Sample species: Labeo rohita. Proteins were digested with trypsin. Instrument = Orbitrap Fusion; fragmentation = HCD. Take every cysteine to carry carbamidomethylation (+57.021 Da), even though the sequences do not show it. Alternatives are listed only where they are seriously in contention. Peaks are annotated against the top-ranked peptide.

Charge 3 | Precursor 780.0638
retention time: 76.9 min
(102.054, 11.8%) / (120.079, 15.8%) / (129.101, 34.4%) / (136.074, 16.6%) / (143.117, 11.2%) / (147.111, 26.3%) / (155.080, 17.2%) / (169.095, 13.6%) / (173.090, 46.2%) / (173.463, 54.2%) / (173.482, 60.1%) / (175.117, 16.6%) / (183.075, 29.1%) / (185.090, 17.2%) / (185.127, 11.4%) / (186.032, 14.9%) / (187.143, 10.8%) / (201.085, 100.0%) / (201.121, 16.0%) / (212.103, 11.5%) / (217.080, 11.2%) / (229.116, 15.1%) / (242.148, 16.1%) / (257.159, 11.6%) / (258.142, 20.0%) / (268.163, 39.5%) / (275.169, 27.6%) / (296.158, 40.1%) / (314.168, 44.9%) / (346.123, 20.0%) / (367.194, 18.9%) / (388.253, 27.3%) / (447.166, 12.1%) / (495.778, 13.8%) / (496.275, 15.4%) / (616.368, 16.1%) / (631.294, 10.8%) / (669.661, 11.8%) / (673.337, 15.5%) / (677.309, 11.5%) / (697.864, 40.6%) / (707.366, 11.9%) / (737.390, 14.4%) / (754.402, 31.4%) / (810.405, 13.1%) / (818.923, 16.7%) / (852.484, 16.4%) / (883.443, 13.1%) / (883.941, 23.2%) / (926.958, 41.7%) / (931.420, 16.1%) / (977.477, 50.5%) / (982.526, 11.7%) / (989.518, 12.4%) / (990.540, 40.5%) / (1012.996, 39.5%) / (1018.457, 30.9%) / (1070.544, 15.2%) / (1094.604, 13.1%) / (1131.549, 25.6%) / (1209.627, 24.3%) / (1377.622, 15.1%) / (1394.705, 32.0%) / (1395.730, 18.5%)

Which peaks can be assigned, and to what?
147.11	y1
275.17	y2
388.25	y3
852.48	y7
1094.60	y9
1209.63	y10
1394.71	y12
697.86	y12²⁺
754.40	y13²⁺
818.92	y14²⁺
883.44	y15²⁺
926.96	y16²⁺
977.48	y17²⁺
1013.00	y18²⁺
201.09	b2
314.17	b3
129.10	y1-H2O
257.16	y2-H2O
258.14	y2-NH3
810.41	y14-NH3²⁺
183.08	b2-H2O
296.16	b3-H2O
367.19	b4-H2O
102.05	a1
173.09	a2
185.13	int AI
201.12	int DL-CO
217.08	int SE
229.12	int DL
242.15	int LQ
346.12	int SEE
447.17	int TSEE
883.94	y15²⁺ isotope

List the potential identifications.
EAIATSEELGQDLEHVEVLQK (firm)

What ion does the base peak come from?
Ion: b2. m/z: 201.085. Corresponds to the first 2 residues (EA), charge 1+.

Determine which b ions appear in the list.
b2 and b3.

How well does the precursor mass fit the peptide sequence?
Theoretical m/z 780.0639; mass error -0.2 ppm.

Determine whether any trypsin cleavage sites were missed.
No site was missed.